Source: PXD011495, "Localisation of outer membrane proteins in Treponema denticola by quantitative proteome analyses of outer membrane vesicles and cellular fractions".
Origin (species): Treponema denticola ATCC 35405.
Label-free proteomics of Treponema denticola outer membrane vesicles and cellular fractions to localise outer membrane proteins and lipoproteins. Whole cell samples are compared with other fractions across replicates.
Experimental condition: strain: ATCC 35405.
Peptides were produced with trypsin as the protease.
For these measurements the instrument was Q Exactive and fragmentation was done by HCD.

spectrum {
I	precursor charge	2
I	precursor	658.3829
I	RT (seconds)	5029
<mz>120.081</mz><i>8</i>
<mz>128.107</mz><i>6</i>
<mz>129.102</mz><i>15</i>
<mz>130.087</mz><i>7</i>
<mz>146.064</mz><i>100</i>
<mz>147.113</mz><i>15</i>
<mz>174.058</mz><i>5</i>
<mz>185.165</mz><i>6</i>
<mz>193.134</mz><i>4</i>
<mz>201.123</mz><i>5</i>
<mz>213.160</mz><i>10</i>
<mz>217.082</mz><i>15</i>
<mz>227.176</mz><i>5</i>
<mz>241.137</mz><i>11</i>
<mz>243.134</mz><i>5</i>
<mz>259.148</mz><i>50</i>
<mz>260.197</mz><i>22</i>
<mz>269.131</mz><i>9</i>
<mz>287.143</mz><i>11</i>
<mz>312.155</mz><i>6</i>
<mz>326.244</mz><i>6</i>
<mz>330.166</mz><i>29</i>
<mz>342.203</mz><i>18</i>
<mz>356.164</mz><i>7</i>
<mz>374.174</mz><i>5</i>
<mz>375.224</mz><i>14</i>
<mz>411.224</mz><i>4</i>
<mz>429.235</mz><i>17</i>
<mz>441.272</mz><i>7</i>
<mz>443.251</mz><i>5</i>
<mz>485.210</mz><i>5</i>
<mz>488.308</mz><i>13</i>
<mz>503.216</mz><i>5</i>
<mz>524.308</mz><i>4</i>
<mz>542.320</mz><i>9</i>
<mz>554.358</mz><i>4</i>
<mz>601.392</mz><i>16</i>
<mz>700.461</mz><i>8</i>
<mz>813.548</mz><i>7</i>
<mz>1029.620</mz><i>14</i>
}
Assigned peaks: {"y1 +K": 147.11, "y2 +L": 260.20, "y3 +D": 375.22, "y4 +L": 488.31, "y5 +L": 601.39, "y6 +V": 700.46, "y7 +L": 813.55, "y9 +SE": 1029.62, "b1 +(+26.02)-M(+15.99)": 174.06, "b2 +L": 287.14, "b3 +S": 374.17, "b4 +E": 503.22, "y1-H2O": 129.10, "y1-NH3": 130.09, "b2-H2O": 269.13, "b3-H2O": 356.16, "b4-H2O": 485.21, "a1": 146.06, "a2": 259.15, "int LV-CO": 185.17, "int LS": 201.12, "int LV": 213.16, "int SE": 217.08, "int LL": 227.18, "int EL": 243.13, "int LSE-H2O": 312.16, "int LVL": 326.24, "int LSE": 330.17, "int ELV": 342.20, "int SELV": 429.24, "int VLLD": 441.27, "int LSEL": 443.25}
First choice: (+26.02)-M(+15.99)LSELVLLDLK
ID confidence: high, 90%
Calculated mass: 1314.7469 Da | Precursor mass error: +3.3 ppm | Bonds covered: 10 of 10 | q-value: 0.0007 | Protein match: Antigen, putative (TDE_2699, Q73J77) | Location: 404-414 | Precursor neutral mass: 1314.751 Da | Stretches of unproven order: none